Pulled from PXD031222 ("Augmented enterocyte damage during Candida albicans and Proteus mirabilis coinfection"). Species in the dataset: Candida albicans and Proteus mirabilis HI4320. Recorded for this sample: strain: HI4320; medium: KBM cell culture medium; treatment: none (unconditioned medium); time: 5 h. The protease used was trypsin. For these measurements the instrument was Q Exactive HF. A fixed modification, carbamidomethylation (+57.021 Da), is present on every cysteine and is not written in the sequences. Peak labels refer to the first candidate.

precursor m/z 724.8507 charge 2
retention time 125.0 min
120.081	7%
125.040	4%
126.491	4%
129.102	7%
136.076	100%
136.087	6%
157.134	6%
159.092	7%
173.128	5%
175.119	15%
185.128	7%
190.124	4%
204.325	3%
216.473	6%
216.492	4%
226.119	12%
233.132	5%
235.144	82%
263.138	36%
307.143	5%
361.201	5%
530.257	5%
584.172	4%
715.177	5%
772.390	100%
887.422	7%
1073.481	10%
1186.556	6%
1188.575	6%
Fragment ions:
* 175.119 = y1+ +R
* 361.201 = y2+ +W
* 772.390 = y5+ +PQW
* 887.422 = y6+ +D
* 1073.481 = y8+ +AD
* 1186.556 = y9+ +I
* 263.138 = b2+ +YV
* 530.257 = y3-NH3+
* 235.144 = a2+
* 157.134 = int IA-CO
* 185.128 = int IA
* 226.119 = int PQ
* 136.076 = Imm-Y
* 159.092 = Imm-W
Likeliest peptide: YVIADDPQWWR 99%
Modified residues: none | Mass error: -1.1 ppm | Intensity explained: 84% | Source protein: Guanosine-inosine kinase (gsk, B4F1P9) | Species: Proteus mirabilis | Measured neutral mass: 1447.687 Da